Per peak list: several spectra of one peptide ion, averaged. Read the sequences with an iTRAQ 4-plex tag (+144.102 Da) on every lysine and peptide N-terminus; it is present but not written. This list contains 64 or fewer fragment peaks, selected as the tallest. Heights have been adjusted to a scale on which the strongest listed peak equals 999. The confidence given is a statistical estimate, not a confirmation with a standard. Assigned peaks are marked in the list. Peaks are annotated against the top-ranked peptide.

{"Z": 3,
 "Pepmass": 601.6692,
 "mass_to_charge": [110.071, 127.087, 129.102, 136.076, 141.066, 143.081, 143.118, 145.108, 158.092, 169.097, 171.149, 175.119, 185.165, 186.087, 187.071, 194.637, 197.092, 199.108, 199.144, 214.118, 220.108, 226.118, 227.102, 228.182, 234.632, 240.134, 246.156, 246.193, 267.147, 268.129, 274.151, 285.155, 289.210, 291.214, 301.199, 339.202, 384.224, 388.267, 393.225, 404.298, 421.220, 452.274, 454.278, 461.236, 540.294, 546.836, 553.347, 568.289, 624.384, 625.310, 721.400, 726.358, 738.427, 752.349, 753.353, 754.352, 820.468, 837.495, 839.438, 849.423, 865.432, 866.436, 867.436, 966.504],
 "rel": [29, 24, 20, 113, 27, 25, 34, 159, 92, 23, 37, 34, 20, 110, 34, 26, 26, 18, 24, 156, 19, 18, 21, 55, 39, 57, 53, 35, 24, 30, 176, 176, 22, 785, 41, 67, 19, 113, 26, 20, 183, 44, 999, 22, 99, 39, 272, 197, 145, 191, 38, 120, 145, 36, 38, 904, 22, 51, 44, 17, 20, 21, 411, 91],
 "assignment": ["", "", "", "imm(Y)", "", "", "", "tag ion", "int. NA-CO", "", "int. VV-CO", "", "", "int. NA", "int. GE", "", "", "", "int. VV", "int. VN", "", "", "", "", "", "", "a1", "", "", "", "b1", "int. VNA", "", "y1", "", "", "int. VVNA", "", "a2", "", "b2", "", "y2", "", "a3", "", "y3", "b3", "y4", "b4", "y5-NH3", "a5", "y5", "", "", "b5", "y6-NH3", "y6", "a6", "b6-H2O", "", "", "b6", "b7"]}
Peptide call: EFFGELVVNAVYK
Probability correct: 0.99
Runners-up: -
PTMs: only the fixed ones
Matched intensity: 84%
Cleavages seen: 12 of 12
Species: Plasmodium falciparum

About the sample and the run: Material from Plasmodium falciparum was analysed. These are HCD spectra.